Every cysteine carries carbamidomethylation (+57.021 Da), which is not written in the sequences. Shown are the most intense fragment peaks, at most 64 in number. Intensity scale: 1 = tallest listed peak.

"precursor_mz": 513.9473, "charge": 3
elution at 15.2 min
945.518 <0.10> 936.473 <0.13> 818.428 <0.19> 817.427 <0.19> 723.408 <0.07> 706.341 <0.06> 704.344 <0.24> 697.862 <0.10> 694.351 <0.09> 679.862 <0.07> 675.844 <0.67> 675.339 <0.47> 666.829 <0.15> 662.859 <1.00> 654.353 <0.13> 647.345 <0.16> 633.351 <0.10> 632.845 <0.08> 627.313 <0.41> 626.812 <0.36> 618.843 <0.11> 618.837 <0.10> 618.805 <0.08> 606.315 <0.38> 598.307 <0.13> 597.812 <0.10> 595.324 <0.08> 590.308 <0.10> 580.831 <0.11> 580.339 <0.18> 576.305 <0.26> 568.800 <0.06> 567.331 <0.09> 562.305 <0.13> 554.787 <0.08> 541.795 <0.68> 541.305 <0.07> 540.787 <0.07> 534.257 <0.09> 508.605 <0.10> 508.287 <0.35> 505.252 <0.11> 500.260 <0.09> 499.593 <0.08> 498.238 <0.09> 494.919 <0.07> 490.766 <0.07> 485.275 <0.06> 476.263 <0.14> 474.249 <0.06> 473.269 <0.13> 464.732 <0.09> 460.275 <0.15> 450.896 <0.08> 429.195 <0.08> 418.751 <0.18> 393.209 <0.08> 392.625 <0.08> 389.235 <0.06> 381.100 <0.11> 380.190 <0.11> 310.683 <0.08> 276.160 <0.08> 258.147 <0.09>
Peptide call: SKLEHKIDEAIEK
Probability: 99%
Modifications: none; Molecular formula: C67H114N18O23; Calculated mass: 1538.8304 Da; Precursor error: -6.7 ppm; Explained intensity: 47%
Identified fragments: {"y2-H2O": 258.147, "int(LEH)": 380.190, "y3": 389.235, "b7^2+": 418.751, "int(IDEA)": 429.195, "y4": 460.275, "y8^2+": 473.269, "b8^2+": 476.263, "int(KLEH)": 508.287, "b9^2+": 540.787, "y9^2+": 541.795, "b10^2+": 576.305, "b5": 595.324, "y10^2+": 606.315, "b11^2+": 632.845, "b11^2+ 13C": 633.351, "y11-NH3^2+": 654.353, "y11^2+": 662.859, "y6": 704.344, "b6": 723.408, "y7": 817.427, "y7 13C": 818.428, "y8": 945.518}

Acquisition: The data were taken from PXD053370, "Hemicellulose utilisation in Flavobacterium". Material from Flavobacterium sp. F52 was analysed. Sample details: strain: DSM2064 (UW101); material: whole cells; medium: minimal A medium with glucose. Digest: trypsin. Instrument used: Orbitrap Fusion.